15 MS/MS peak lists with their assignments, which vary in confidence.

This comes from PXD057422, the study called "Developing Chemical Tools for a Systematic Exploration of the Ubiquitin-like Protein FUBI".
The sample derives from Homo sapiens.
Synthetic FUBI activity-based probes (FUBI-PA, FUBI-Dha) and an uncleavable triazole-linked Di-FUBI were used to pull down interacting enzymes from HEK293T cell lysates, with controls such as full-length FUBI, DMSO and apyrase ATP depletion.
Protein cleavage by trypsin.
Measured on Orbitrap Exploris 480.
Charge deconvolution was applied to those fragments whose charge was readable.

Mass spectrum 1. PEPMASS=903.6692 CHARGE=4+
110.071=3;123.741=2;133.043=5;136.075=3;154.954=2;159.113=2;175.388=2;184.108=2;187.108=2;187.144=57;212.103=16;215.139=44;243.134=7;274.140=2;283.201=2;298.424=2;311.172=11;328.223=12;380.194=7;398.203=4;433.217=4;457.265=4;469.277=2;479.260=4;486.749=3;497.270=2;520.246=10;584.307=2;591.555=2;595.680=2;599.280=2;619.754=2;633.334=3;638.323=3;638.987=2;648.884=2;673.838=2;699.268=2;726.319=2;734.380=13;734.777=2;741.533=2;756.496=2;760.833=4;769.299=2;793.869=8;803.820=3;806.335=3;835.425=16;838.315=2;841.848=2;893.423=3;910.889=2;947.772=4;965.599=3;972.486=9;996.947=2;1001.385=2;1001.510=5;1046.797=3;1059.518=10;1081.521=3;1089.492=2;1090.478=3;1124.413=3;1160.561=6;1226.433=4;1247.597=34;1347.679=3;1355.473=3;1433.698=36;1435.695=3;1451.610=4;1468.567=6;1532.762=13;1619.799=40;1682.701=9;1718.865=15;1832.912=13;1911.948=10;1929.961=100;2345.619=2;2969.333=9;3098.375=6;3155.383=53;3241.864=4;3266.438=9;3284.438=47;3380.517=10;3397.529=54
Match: TLLEGEESRM[Dioxidation]SGEC[Carbamidomethyl]APNVSVSVSTSHTTISGGGSR, 80%
Measured neutral mass: 3610.648 Da
Explained peaks:
| m/z | ion |
|---|---|
| 110.071 | immonium H |
| 133.043 | immonium C(cam) |
| 159.113 | internal VS-CO |
| 184.108 | internal PN-CO |
| 187.108 | internal VS |
| 187.144 | a2+ |
| 212.103 | internal PN |
| 215.139 | b2+ |
| 243.134 | internal LE |
| 274.140 | internal SVS |
| 311.172 | internal PNV |
| 328.223 | b3+ |
| 398.203 | internal PNVS |
| 433.217 | y5+ |
| 457.265 | b4+ |
| 486.749 | y10++ |
| 497.270 | internal PNVSV |
| 520.246 | y6+ |
| 584.307 | internal PNVSVS |
| 633.334 | y7+ |
| 673.838 | y14++ |
| 726.319 | b13++ |
| 734.380 | y8+ |
| 806.335 | b14++ |
| 835.425 | y9+ |
| 841.848 | b15++ |
| 972.486 | y10+ |
| 1059.518 | y11+ |
| 1160.561 | y12+ |
| 1247.597 | y13+ |
| 1433.698 | y15+ |
| 1532.762 | y16+ |
| 1619.799 | y17+ |
| 1682.701 | b15+ |
| 1718.865 | y18+ |
| 1832.912 | y19+ |
| 1911.948 | y20-H2O+ |
| 1929.961 | y20+ |
| 2969.333 | y29+ |
| 3098.375 | y30+ |
| 3155.383 | y31+ |
| 3266.438 | y32-H2O+ |
| 3284.438 | y32+ |
| 3380.517 | y33-NH3+ |
| 3397.529 | y33+ |

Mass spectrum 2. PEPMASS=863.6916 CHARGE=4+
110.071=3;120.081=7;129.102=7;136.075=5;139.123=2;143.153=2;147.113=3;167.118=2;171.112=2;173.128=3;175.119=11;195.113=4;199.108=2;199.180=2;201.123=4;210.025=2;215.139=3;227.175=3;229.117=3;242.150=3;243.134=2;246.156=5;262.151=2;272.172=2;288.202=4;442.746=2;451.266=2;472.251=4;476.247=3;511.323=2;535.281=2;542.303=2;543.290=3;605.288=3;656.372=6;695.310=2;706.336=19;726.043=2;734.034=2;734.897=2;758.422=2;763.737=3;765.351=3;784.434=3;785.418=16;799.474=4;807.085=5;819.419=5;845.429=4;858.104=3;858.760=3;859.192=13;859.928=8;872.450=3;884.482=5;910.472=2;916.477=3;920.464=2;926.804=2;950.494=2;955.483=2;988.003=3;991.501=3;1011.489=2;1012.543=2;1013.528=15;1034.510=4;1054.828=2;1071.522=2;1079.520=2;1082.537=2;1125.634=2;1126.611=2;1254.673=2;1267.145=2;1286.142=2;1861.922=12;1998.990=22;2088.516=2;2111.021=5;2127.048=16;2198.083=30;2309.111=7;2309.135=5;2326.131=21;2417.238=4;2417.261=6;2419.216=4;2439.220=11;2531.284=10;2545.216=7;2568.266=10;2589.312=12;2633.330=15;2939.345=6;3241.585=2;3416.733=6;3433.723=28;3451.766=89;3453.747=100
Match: RTVN[Deamidated]ALEVELQAQHNLRDSLENTLTETEAR, 95%
Calculated monoisotopic mass: 3450.7339 Da; Precursor mass error: +1.0 ppm; Bonds covered: 21 of 29; Measured neutral mass: 3450.737 Da
Explained peaks:
| m/z | ion |
|---|---|
| 110.071 | immonium H |
| 175.119 | y1+ |
| 246.156 | y2+ |
| 442.746 | b8++ |
| 472.251 | b4+ |
| 476.247 | y4+ |
| 543.290 | b5+ |
| 605.288 | y5+ |
| 656.372 | b6+ |
| 706.336 | y6+ |
| 726.043 | b19+++ |
| 763.737 | b20+++ |
| 785.418 | b7+ |
| 819.419 | y7+ |
| 859.192 | precursor-H2O++++ |
| 884.482 | b8+ |
| 920.464 | y8+ |
| 1013.528 | b9+ |
| 1034.510 | y9+ |
| 1126.611 | b10+ |
| 1254.673 | b11+ |
| 1861.922 | y16+ |
| 1998.990 | y17+ |
| 2127.048 | y18+ |
| 2198.083 | y19+ |
| 2309.111 | y20-NH3+ |
| 2326.131 | y20+ |
| 2439.220 | y21+ |
| 2568.266 | y22+ |
| 2633.330 | b23+ |

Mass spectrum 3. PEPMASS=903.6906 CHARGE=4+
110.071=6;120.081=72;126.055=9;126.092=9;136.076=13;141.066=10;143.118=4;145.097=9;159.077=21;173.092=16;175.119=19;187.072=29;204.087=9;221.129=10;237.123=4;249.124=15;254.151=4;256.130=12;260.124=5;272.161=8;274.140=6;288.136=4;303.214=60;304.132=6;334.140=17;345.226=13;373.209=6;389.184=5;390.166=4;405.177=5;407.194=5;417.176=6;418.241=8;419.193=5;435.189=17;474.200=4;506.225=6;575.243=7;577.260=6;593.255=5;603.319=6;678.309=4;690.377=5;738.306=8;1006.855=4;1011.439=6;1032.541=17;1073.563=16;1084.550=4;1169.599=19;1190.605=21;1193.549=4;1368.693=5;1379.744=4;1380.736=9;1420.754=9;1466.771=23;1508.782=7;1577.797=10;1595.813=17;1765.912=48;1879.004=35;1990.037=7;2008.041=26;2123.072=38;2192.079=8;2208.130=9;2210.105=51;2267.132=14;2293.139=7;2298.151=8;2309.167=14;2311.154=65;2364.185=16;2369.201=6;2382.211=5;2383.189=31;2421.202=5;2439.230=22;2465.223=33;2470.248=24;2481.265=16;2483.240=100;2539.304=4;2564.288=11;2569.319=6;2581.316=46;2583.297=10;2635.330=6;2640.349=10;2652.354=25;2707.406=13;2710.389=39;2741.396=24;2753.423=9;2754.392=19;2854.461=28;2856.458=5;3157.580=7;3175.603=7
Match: unassigned
Measured neutral mass: 3610.733 Da

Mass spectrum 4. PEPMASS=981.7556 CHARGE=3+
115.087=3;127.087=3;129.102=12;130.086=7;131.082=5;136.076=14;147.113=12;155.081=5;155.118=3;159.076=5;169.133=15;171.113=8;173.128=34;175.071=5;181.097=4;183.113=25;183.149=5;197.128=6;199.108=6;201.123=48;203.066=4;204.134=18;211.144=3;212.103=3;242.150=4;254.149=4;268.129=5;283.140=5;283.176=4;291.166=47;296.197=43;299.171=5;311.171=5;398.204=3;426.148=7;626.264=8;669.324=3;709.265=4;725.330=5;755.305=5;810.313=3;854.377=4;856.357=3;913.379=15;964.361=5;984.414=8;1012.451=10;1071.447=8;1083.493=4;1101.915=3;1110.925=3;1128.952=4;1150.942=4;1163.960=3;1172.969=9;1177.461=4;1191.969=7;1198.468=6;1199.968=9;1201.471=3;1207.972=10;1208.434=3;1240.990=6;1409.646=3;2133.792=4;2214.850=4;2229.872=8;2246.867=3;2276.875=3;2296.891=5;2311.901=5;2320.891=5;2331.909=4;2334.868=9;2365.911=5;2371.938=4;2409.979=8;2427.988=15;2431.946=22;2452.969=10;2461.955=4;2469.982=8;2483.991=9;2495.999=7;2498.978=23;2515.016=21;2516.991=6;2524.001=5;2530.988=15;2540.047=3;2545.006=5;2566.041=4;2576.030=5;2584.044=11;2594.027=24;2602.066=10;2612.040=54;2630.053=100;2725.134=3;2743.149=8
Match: not identified
Measured neutral mass: 2942.245 Da

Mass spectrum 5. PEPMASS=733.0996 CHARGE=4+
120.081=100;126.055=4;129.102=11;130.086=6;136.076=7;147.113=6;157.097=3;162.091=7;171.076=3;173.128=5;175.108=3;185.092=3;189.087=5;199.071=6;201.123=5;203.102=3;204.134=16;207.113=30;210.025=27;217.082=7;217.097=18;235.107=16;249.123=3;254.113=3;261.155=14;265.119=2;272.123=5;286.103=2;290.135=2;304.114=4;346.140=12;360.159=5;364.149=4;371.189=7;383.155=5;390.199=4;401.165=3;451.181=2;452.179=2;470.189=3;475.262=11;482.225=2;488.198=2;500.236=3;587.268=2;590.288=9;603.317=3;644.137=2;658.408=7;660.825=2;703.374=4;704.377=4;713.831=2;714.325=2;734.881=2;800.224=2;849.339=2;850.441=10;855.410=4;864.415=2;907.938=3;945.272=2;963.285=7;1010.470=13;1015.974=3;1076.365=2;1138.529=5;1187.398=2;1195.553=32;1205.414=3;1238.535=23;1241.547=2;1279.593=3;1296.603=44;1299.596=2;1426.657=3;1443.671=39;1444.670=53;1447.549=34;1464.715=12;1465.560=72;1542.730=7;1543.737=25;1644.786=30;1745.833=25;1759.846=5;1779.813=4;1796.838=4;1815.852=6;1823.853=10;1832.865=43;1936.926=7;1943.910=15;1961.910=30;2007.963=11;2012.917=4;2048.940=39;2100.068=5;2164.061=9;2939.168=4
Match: TTDGVYEGVAIGGDRYPGSTFM[Oxidation]DHVLR, 15%; alternatively TTDGVYEGVAIGGDRYP[Oxidation]GSTFMDHVLR, 10%
The site of the modification is ambiguous.
Measured neutral mass: 2928.369 Da
Explained peaks (best match):
| m/z | ion |
|---|---|
| 120.081 | immonium F |
| 136.076 | immonium Y |
| 175.108 | a2+ |
| 185.092 | b2-H2O+ |
| 203.102 | b2+ |
| 290.135 | a3+ |
| 855.410 | y14++ |
| 1138.529 | y21-NH3++ |
| 1759.846 | y16-CH4SO+ |
| 1823.853 | y16+ |
| 1936.926 | y17+ |
| 2007.963 | y18+ |
| 2100.068 | y20-CH4SO+ |
| 2164.061 | y20+ |

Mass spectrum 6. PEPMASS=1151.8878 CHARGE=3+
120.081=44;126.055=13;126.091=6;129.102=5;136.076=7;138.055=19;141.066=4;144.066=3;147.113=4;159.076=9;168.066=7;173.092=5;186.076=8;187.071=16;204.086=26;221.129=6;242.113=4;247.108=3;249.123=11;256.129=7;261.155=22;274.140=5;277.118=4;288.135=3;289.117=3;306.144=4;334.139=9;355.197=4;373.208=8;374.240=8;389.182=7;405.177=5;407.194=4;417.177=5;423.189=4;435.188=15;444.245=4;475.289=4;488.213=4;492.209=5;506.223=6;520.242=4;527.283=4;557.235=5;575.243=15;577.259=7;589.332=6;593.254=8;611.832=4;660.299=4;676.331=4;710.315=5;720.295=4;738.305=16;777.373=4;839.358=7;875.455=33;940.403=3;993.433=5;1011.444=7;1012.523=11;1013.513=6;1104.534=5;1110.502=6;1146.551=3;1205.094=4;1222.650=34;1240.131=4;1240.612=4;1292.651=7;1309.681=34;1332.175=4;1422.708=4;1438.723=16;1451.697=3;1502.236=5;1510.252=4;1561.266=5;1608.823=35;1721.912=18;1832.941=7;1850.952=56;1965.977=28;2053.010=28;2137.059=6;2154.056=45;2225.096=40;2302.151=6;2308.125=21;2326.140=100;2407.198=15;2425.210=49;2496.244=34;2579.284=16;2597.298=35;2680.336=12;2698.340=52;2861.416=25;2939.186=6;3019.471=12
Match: RPDDWTLSAGGSGTIYGWGHNHRGQLGGIEGAK with an M+3 precursor, 50%; alternatively RPDDWTLSAGGSGTIYGWGHN[Deamidated]HRGQLGGIEGAK with an M+2 precursor, 5%; alternatively PEILGPGNQGYWVQEEMFRRTSEM[Oxidation]DLINK, 5%
Measured neutral mass: 3452.642 Da (M+3 peak)
Explained peaks (best match):
| m/z | ion |
|---|---|
| 129.102 | y1-H2O+ |
| 136.076 | immonium Y |
| 147.113 | y1+ |
| 611.832 | y12++ |
| 1205.094 | y24++ |
| 1240.612 | y25++ |
| 2680.336 | y27+ |

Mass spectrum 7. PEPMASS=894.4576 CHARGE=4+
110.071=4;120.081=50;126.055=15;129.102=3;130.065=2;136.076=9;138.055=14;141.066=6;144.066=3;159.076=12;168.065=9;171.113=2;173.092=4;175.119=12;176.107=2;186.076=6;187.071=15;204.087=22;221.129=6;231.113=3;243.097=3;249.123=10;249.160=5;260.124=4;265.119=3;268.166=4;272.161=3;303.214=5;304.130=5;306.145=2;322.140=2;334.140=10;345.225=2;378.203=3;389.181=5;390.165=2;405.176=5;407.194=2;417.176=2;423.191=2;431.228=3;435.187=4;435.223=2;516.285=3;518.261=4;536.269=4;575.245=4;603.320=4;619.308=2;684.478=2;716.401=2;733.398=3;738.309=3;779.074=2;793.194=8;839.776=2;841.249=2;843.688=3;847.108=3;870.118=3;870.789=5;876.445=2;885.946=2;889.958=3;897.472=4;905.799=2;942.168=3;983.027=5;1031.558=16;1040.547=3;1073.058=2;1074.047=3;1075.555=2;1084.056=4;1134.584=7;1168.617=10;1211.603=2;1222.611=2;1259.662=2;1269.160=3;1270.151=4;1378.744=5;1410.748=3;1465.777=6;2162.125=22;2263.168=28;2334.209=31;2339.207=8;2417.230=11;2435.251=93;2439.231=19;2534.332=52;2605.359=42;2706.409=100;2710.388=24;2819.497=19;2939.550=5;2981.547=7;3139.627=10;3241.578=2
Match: unknown
Measured neutral mass: 3573.801 Da

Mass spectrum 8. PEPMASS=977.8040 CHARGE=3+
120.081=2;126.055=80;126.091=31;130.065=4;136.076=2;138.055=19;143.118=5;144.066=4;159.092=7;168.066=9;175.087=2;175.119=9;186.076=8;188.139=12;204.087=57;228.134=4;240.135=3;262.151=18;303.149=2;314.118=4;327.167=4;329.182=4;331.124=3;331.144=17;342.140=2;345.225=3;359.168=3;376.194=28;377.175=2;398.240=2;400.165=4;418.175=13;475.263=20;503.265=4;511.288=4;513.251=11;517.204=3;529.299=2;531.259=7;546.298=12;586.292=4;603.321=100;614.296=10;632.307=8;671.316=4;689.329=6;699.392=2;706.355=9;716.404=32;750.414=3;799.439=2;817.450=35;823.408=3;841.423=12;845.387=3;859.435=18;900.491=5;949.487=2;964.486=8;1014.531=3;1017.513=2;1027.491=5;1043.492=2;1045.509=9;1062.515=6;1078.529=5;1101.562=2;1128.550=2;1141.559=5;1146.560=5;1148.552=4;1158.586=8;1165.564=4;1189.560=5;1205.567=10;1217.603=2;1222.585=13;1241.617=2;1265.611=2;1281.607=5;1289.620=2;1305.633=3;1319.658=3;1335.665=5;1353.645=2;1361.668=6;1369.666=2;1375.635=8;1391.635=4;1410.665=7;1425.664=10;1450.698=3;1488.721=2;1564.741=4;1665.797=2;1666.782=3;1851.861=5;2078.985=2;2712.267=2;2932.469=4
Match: not identified
Measured neutral mass: 2930.390 Da

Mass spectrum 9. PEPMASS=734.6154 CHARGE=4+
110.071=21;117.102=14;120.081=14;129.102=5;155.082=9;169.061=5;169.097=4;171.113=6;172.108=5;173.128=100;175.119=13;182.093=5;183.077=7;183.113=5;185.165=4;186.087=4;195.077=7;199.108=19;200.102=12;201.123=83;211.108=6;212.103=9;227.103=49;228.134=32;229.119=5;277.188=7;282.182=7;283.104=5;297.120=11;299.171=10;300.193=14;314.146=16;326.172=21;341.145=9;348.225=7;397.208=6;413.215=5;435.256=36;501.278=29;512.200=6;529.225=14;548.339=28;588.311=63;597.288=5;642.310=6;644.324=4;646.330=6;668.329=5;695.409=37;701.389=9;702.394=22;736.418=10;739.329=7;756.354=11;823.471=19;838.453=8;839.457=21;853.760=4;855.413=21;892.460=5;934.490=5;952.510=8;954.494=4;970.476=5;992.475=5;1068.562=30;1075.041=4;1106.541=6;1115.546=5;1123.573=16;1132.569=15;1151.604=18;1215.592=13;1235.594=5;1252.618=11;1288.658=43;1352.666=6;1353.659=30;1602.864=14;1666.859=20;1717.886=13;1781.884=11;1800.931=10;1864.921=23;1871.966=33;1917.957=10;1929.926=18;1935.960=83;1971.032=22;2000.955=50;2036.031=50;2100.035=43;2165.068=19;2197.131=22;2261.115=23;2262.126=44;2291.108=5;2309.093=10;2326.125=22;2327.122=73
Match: unassigned
Measured neutral mass: 2934.432 Da

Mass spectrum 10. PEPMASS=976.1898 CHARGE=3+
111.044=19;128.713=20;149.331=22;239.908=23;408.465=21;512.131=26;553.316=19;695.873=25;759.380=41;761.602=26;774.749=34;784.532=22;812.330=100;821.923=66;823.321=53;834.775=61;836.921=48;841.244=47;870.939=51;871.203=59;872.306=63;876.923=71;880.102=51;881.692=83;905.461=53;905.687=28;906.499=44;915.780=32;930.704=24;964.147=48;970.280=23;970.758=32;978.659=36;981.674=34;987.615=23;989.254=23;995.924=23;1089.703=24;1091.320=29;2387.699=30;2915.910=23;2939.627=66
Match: no confident match
Measured neutral mass: 2925.548 Da

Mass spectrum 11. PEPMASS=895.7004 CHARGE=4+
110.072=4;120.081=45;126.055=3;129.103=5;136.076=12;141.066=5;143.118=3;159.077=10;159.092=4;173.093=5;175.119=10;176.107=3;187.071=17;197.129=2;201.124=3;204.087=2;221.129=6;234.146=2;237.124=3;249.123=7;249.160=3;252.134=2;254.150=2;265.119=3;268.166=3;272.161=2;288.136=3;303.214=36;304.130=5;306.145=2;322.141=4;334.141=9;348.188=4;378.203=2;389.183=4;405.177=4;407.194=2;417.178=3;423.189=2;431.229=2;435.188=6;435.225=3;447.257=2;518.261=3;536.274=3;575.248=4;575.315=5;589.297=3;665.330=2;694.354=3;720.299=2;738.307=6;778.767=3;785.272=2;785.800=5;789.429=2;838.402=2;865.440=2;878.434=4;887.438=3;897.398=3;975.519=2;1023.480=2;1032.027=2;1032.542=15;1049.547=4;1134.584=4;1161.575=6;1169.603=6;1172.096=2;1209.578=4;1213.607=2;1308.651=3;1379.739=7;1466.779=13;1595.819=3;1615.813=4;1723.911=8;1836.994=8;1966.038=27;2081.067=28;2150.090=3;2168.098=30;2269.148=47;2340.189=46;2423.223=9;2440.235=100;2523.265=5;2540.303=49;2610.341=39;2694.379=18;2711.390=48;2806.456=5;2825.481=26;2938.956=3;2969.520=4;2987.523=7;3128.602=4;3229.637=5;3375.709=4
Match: GEFTGTYITAVTATSNEIKESPLHGTQNTIN[Deamidated]KR, 90%
Calculated monoisotopic mass: 3578.7853 Da; Precursor mass error: -3.6 ppm; Bonds covered: 19 of 32; Measured neutral mass: 3578.772 Da
Explained peaks:
| m/z | ion |
|---|---|
| 110.072 | immonium H |
| 120.081 | immonium F |
| 136.076 | immonium Y |
| 159.077 | a2+ |
| 173.093 | internal TA |
| 175.119 | y1+ |
| 187.071 | b2+ |
| 201.124 | internal VT |
| 221.129 | internal FT-CO |
| 237.124 | internal TY-CO |
| 249.123 | internal FT |
| 254.150 | internal TAV-H2O |
| 265.119 | internal TY |
| 272.161 | internal TAV |
| 303.214 | y2+ |
| 304.130 | internal GTY-H2O |
| 306.145 | a3+ |
| 322.141 | internal GTY |
| 334.141 | b3+ |
| 378.203 | internal TYI |
| 407.194 | a4+ |
| 417.178 | b4-H2O+ |
| 423.189 | internal TGTY |
| 435.188 | b4+ |
| 435.225 | internal GTYI |
| 575.248 | b6-H2O+ |
| 738.307 | b7-H2O+ |
| 975.519 | y8+ |
| 1023.480 | b10-H2O+ |
| 1032.027 | y18-NH3++ |
| 1032.542 | y9+ |
| 1134.584 | y20++ |
| 1169.603 | y10+ |
| 1379.739 | y12+ |
| 1466.779 | y13+ |
| 1595.819 | y14+ |
| 1723.911 | y15+ |
| 1836.994 | y16+ |
| 1966.038 | y17+ |
| 2150.090 | y19-NH3+ |
| 2423.223 | y22-NH3+ |
| 2440.235 | y22+ |
| 2610.341 | y24+ |
| 2694.379 | y25-NH3+ |
| 2711.390 | y25+ |
| 2806.456 | y26-H2O+ |
| 2969.520 | y27-H2O+ |
| 2987.523 | y27+ |
| 3128.602 | y29-NH3+ |
| 3229.637 | y30-NH3+ |
| 3375.709 | y31-H2O+ |

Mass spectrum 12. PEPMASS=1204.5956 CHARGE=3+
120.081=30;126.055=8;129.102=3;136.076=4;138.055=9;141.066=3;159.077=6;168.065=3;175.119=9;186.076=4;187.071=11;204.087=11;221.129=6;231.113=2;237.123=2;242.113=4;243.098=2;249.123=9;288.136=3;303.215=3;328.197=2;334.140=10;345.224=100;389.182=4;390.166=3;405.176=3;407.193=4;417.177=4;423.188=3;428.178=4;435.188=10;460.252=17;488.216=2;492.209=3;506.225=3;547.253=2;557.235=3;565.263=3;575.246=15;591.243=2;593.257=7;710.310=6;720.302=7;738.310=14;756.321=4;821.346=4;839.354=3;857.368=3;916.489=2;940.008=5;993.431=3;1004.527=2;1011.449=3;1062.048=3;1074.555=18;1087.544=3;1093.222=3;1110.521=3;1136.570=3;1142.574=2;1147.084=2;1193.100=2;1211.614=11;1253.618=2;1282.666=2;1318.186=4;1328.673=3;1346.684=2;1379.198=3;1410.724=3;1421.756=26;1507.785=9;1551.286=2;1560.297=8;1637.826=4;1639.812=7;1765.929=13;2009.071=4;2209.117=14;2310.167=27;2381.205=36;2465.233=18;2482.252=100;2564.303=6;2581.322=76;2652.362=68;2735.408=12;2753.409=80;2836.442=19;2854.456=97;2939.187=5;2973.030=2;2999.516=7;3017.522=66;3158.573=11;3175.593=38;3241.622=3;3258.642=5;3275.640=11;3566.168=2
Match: GTIGDMGFPGPQGVEGPPGPSGVPGQPGSPGLPGQKGDK with an M+1 precursor, 45%
Measured neutral mass: 3610.765 Da (M+1 peak)
Explained peaks:
| m/z | ion |
|---|---|
| 120.081 | immonium F |
| 129.102 | y1-H2O+ |
| 141.066 | b2-H2O+ |
| 159.077 | b2+ |
| 547.253 | a6+ |
| 557.235 | b6-H2O+ |
| 575.246 | b6+ |
| 1282.666 | y28-NH3++ |
| 1637.826 | b36-H2O++ |
| 2564.303 | y28-NH3+ |
| 2581.322 | y28+ |
| 2735.408 | y30+ |
| 3275.640 | b36-NH3+ |

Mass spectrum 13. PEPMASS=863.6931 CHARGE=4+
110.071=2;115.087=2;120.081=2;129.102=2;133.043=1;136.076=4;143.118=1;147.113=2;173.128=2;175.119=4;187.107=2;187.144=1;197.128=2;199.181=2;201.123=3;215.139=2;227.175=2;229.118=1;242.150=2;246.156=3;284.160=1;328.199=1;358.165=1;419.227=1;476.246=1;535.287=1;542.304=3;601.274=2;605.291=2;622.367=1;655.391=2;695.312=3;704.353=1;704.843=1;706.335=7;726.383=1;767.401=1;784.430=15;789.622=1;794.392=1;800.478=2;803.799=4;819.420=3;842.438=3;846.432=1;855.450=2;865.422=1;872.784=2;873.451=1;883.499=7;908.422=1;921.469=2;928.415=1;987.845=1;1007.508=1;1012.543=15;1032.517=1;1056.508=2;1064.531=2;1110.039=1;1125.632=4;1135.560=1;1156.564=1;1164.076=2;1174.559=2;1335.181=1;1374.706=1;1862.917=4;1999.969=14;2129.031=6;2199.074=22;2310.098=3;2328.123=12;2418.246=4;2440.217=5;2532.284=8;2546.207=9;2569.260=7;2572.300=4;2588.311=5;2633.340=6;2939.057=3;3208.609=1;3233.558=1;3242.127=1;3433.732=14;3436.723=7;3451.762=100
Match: RTVNALEVELQAQHN[Deamidated]LRDSLENTLTETEAR, 50%; alternatively RTVNALEVELQAQHNLRDSLEN[Deamidated]TLTETEAR, 25%
The site of the modification is ambiguous.
Measured neutral mass: 3450.743 Da
Explained peaks (best match):
| m/z | ion |
|---|---|
| 110.071 | immonium H |
| 175.119 | y1+ |
| 246.156 | y2+ |
| 328.199 | b6++ |
| 476.246 | y4+ |
| 542.304 | b5+ |
| 605.291 | y5+ |
| 655.391 | b6+ |
| 706.335 | y6+ |
| 767.401 | b7-NH3+ |
| 784.430 | b7+ |
| 819.420 | y7+ |
| 883.499 | b8+ |
| 1012.543 | b9+ |
| 1032.517 | y27+++ |
| 1064.531 | y18++ |
| 1125.632 | b10+ |
| 1164.076 | y20++ |
| 1862.917 | y16+ |
| 1999.969 | y17+ |
| 2199.074 | y19+ |
| 2310.098 | y20-NH3+ |
| 2418.246 | b21+ |
| 2440.217 | y21+ |
| 2532.284 | b22+ |
| 2569.260 | y22+ |
| 2633.340 | b23+ |
| 3451.762 | precursor+ |

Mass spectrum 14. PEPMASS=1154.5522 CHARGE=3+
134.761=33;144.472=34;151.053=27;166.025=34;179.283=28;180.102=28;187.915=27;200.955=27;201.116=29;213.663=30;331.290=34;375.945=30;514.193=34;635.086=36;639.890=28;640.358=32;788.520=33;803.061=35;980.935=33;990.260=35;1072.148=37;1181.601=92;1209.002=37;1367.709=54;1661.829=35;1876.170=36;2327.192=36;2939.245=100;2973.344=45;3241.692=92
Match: LLEGEEC[Carbamidomethyl]RM[Oxidation]SGDLSSNVTVSVTSSTISSNVASK with an M+1 precursor, 60%
Measured neutral mass: 3460.635 Da (M+1 peak)
Explained peaks:
| m/z | ion |
|---|---|
| 1181.601 | y12+ |
| 1367.709 | y14+ |
| 2327.192 | y24+ |

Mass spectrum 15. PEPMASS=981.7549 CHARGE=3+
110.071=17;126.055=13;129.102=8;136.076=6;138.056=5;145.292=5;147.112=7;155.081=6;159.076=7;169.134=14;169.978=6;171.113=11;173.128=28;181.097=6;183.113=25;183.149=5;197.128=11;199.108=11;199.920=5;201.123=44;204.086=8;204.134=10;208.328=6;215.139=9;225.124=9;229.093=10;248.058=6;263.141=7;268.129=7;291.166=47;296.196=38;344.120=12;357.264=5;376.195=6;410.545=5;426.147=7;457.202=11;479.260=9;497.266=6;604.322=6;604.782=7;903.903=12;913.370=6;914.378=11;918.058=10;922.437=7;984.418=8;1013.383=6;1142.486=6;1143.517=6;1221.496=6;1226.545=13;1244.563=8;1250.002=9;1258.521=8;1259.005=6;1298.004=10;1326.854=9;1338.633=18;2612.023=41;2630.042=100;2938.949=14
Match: unidentified
Measured neutral mass: 2942.243 Da